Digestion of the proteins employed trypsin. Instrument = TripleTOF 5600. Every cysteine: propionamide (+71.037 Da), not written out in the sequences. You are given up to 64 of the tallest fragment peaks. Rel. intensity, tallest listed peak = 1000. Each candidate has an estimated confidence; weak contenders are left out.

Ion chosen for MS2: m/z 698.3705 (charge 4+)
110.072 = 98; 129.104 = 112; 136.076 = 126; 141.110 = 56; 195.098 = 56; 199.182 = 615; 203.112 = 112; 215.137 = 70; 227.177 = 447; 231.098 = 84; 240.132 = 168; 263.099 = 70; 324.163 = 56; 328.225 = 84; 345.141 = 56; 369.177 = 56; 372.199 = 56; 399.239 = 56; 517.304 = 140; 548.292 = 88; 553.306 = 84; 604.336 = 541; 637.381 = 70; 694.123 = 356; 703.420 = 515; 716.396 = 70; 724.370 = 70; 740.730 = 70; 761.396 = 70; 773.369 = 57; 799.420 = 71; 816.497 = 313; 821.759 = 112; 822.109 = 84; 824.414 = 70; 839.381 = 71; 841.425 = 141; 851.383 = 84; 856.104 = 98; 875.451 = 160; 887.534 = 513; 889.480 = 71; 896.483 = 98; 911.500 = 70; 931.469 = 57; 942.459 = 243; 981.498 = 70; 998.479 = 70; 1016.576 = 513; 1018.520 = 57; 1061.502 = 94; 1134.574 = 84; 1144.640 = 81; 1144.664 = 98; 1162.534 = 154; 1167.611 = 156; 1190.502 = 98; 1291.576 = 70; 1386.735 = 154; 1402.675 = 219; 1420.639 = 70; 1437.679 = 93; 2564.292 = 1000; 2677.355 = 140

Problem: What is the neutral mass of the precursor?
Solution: 2789.453 Da, the result of (m/z minus 1.00728) times 4.

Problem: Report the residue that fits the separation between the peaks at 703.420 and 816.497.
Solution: The step is 113.077; leucine or isoleucine (L/I) has residue mass 113.084 and matches it.

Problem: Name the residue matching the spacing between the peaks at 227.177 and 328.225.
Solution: That is a gap of 101.048, so it matches threonine (T) (residue mass 101.048).

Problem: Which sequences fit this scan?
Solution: LLTENGEFSRQIEEKEALVSQLTR, 99%

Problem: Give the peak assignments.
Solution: 517.304 y4+, 604.336 y5+ +S, 703.420 y6+ +V, 816.497 y7+ +L, 887.534 y8+ +A, 1016.576 y9+ +E, 1144.664 y10+ +K, 740.730 y19+++, 1167.611 y20++ +N, 821.759 y21+++ +E, 2564.292 y22+ +T, 2677.355 y23+ +L, 227.177 b2+ +LL, 328.225 b3+ +T, 553.306 b5-H2O+, 199.182 a2+, 694.123 precursor-NH3++++, 231.098 internal TE, 345.141 internal TEN, 372.199 internal SRQ

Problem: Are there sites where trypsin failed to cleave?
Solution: Yes, 2: after R10 and K15.

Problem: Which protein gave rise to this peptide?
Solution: Myosin heavy chain, fast skeletal muscle (LOC127353475, A0A8P4GDD8), residues 1275 to 1298 (other genes whose proteins hold it: 10).

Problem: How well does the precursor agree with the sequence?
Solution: The calculated m/z equals 698.3713; accordingly, the error equals -1.1 ppm.

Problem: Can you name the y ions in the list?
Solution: y4, y5, y6, y7, y8, y9, y10, y19, y20, y21, y22 and y23.